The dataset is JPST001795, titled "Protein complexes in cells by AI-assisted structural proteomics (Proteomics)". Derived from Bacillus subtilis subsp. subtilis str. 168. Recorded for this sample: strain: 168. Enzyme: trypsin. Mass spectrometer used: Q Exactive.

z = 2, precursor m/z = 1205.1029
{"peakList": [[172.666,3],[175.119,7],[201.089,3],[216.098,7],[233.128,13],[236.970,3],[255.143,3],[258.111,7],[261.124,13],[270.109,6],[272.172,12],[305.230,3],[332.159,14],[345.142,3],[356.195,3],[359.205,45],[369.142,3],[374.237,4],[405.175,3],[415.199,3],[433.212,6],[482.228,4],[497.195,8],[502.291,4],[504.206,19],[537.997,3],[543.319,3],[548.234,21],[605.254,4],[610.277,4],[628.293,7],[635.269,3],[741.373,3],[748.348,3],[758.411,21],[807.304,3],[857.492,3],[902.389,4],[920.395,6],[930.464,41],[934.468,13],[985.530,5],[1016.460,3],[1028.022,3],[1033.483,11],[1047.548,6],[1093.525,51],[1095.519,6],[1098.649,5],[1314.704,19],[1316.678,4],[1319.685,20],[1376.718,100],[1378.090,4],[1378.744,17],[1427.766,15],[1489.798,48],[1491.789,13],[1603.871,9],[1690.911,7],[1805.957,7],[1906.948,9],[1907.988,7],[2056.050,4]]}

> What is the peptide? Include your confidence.
GDPYATDSLLGLLYGDQSAISPR - firm, 99%

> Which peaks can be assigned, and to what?
y1 175.119; int(QS) 216.098; int(PY-28) 233.128; y2-17 255.143; int(PY) 261.124; b3 270.109; y2 272.172; int(PYA) 332.159; y3 359.205; b5 504.206; y5 543.319; int(PYATD) 548.234; b6 605.254; int(PYATDS) 635.269; y7 758.411; b8 807.304; b9-18 902.389; b9 920.395; y9 930.464; b10 1033.483; y10 1093.525; b13 1316.678; y12 1319.685; y13 1376.718; y14 1489.798

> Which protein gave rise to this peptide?
Aspartokinase 1 (dapG, Q04795), residues 47 to 69.

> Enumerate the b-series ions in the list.
b3, b5, b6, b8, b9, b10 and b13.

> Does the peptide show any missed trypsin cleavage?
No missed sites.